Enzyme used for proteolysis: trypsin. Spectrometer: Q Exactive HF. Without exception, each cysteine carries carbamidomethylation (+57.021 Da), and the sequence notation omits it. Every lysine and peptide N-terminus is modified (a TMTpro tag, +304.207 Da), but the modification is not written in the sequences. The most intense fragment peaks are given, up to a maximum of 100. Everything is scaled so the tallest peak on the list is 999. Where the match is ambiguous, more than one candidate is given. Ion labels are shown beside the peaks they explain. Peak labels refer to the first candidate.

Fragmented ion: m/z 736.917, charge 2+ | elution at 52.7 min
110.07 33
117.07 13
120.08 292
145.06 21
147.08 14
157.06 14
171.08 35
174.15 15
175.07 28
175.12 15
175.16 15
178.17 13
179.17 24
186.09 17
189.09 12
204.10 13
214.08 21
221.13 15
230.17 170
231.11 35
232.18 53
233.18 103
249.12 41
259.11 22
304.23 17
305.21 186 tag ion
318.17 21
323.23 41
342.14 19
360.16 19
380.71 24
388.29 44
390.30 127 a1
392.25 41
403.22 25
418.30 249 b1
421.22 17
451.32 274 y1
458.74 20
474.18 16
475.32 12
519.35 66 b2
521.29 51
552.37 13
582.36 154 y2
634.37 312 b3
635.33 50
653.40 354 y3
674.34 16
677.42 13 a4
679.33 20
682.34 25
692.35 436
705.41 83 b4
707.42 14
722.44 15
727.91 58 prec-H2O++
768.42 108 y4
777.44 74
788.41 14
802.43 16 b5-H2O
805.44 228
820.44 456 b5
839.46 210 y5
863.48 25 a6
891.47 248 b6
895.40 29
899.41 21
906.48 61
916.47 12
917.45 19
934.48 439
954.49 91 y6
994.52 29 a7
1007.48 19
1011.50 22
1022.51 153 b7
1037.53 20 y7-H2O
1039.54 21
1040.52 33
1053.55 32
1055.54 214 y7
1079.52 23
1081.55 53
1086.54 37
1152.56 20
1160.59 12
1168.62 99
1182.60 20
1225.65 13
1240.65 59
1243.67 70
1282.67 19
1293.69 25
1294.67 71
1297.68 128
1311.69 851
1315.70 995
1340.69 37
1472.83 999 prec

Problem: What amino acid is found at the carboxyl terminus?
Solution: K, lysine.

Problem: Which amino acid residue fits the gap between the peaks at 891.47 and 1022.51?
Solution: With a residue mass of 131.04, methionine (M) matches the gap of 131.04.

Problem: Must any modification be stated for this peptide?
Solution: No, there is none to report.

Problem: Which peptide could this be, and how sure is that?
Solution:
1. LTDADAMK, confident

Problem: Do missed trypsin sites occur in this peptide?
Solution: None.

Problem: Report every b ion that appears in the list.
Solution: b1, b2, b3, b4, b5, b6 and b7.

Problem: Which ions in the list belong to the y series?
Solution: y1, y2, y3, y4, y5, y6 and y7.